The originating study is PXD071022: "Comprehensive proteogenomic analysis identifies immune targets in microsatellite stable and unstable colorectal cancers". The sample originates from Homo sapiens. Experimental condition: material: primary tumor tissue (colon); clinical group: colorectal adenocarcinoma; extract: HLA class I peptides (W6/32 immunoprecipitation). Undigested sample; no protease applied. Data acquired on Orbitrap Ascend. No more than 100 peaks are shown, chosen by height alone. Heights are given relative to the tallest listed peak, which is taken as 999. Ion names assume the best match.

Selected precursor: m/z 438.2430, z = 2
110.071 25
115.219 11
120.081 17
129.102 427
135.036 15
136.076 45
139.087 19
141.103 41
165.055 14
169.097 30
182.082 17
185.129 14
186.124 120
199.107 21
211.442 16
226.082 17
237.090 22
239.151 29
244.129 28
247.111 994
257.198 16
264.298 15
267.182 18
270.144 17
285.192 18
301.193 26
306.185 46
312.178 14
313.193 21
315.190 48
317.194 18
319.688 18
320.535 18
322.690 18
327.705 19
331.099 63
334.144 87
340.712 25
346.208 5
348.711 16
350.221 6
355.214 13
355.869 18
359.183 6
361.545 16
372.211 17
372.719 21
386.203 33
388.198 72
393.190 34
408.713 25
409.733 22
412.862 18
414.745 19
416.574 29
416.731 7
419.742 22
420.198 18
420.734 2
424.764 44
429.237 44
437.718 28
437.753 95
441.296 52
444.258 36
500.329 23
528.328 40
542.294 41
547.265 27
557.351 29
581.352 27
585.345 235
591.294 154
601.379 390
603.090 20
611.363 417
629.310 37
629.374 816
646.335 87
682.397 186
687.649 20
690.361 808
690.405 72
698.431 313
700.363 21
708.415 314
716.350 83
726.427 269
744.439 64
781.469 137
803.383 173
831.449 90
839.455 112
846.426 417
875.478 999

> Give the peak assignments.
169.097 -> b2-NH3 | 186.124 -> b2 | 199.107 -> internal TP | 247.111 -> y2 | 257.198 -> a3 | 267.182 -> b3-H2O | 285.192 -> b3 | 306.185 -> b6-H2O++ | 315.190 -> b6++ | 409.733 -> y7++ | 429.237 -> precursor-H2O++ | 441.296 -> b4 | 444.258 -> internal VRST | 500.329 -> a5 | 528.328 -> b5 | 591.294 -> y5 | 601.379 -> a6 | 611.363 -> b6-H2O | 629.374 -> b6 | 690.361 -> y6 | 698.431 -> a7 | 708.415 -> b7-H2O | 726.427 -> b7 | 875.478 -> precursor

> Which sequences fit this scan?
- GKVRSTPM (high, 99%)

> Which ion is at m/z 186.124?
mz=186.124; ion=b2; description=the first 2 residues (GK), charge 1+

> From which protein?
PDZK1-interacting protein 1 (PDZK1IP1, Q13113), residues 107 to 114.

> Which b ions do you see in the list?
b2, b3, b4, b5, b6 and b7.